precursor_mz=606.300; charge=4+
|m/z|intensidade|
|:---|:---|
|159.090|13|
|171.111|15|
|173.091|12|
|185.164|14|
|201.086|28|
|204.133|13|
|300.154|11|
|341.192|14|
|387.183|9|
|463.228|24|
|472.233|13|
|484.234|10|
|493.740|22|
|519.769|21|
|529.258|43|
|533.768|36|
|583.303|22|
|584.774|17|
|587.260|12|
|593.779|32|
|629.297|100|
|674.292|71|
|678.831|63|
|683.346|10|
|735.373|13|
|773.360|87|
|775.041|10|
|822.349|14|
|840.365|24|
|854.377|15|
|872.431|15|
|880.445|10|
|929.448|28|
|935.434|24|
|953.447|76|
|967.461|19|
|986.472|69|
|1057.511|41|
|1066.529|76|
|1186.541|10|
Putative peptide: VWDHASGSLLVAEAGGVVSDMHGK
How sure: 0.65
Other contenders: VWDHASGSILVAEAGGVVSDMHGK 0.30
Neutral mass: 2421.171 Da
Annotation, taking the likeliest candidate: imm(W) 159.090 | int. VA 171.111 | int. AE-CO 173.091 | int. AE 201.086 | y2 204.133 | int. VAE 300.154 | y3 341.192 | y7 2+ 387.183 | y4 472.233 | y10 2+ 493.740 | y11 2+ 529.258 | b10 2+ 533.768 | b11 2+ 583.303 | y12-H2O 2+ 584.774 | y5 587.260 | y12 2+ 593.779 | y13 2+ 629.297 | y6 674.292 | y14 2+ 678.831 | b13 2+ 683.346 | y15 2+ 735.373 | y7 773.360 | y23 3+ 775.041 | b8-H2O 822.349 | b8 840.365 | y8 872.431 | y9 929.448 | b9-H2O 935.434 | b9 953.447 | y10 986.472 | y11 1057.511 | b10 1066.529 | y12 1186.541

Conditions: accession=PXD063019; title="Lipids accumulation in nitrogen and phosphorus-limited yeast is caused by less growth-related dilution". Species listed for the study: Yarrowia lipolytica and Rhodotorula toruloides. Experimental condition: strain: IFO0880; material: cells; method: label-free data-dependent acquisition, Orbitrap Fusion Lumos. Proteolysis was carried out with trypsin. The method of fragmentation was HCD.